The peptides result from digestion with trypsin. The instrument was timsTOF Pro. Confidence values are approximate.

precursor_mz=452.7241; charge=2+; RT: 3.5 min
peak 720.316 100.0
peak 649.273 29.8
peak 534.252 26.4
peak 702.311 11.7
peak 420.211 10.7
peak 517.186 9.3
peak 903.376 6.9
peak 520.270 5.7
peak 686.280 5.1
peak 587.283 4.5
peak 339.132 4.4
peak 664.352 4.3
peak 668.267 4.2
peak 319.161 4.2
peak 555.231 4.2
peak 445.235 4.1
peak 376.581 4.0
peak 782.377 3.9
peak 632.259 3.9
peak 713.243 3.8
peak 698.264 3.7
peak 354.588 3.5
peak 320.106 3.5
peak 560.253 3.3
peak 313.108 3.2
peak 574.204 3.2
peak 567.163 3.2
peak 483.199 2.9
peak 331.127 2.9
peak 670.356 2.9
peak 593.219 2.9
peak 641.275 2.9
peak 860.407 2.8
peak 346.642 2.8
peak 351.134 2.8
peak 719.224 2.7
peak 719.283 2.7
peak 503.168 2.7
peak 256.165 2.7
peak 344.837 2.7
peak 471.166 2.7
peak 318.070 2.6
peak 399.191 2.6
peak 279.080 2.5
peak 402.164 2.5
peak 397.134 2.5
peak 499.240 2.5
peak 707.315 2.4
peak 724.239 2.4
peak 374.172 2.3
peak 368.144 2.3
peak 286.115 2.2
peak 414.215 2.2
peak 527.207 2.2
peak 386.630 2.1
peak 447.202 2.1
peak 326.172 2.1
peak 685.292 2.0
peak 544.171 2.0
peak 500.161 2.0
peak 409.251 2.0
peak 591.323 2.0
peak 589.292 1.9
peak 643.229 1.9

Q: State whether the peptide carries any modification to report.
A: No, nothing to report.

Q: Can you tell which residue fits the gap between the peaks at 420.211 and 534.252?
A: Spacing 114.041 -> asparagine (N), residue mass 114.043.

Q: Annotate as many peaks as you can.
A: 319.161 is y3; 420.211 is y4; 534.252 is y5; 649.273 is y6; 720.316 is y7; 256.165 is b3; 702.311 is y7-H2O; 331.127 is internal DNT; 402.164 is internal ADNT

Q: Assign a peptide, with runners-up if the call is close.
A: {"AIADNTDGK": "99%"}

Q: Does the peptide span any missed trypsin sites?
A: Count: 0.

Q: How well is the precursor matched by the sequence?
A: Compared with the calculated m/z (452.7222), the error amounts to +4.3 ppm.

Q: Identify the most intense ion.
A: m/z 720.316 corresponds to y7, i.e. the last 7 residues (ADNTDGK), charge 1+.